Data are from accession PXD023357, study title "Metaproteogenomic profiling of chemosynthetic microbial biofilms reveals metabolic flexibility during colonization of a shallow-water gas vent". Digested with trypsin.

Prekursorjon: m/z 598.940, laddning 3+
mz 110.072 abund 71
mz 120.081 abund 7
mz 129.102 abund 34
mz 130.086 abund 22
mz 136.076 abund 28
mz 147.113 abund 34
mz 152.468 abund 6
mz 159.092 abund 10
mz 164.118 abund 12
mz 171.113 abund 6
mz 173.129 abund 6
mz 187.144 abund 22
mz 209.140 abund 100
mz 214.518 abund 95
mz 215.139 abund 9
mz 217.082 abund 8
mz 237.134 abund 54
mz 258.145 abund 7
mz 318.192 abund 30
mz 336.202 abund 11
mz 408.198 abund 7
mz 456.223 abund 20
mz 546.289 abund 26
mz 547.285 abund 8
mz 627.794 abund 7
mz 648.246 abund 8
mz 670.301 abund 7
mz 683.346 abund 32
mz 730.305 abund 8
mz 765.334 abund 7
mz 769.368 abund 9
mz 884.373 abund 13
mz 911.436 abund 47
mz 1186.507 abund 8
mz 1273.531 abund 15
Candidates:
- HVVWSC(cam)DPMHGNVEK | 99%
PTMs: carbamidomethylation on C6; Monoisotopic mass: 1793.7978 Da; Matched intensity: 69%; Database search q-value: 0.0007; Neutral mass: 1793.798 Da
Explained peaks: a2 (209.140), imm. H (110.072), b2 (237.134), y8 (911.436), y1 (147.113), y1-H2O (129.102), y6 (683.346), b3-H2O (318.192), y5 (546.289), y1-NH3 (130.086), y8^2 (456.223), y11 (1273.531), b7 (884.373), b3 (336.202), imm. W (159.092), y10 (1186.507), y12^2 (730.305), y2-H2O (258.145), HGNV internal (408.198)